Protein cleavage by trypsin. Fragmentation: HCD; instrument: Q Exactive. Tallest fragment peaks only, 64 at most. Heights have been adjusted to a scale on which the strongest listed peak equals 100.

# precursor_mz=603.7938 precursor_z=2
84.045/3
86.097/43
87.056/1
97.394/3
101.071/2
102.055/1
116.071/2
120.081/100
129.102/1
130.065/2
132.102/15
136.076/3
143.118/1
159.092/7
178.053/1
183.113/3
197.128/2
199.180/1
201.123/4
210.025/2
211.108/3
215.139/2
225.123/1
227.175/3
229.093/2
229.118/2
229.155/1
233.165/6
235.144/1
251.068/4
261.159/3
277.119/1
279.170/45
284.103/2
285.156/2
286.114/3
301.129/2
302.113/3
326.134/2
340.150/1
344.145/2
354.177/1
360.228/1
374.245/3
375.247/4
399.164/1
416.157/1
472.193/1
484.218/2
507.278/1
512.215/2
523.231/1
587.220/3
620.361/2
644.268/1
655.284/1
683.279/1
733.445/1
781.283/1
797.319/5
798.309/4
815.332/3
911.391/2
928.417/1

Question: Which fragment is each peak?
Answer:
  84.045 immonium E-H2O
  86.097 immonium L/I
  87.056 immonium N
  102.055 a1
  120.081 immonium F
  132.102 y1
  159.092 immonium W
  201.123 a2
  211.108 b2-H2O
  229.093 int NN
  229.118 b2
  261.159 y2-H2O
  279.170 y2
  285.156 int NGI
  286.114 int NNG
  301.129 int WN
  302.113 int DW
  326.134 b3-H2O
  344.145 b3
  374.245 y3-H2O
  416.157 int DWN
  472.193 int WNNG
  512.215 b4-H2O
  644.268 b5
  797.319 b7-H2O
  798.309 b7-NH3
  815.332 b7
  911.391 b8-NH3
  928.417 b8

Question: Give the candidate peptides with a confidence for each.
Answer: EVDWNNGIFL - 0.98

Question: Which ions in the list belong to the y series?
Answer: y1 and y2.

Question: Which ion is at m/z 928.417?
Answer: You are looking at b8 at m/z 928.417, which corresponds to the first 8 residues (EVDWNNGI), charge 1+.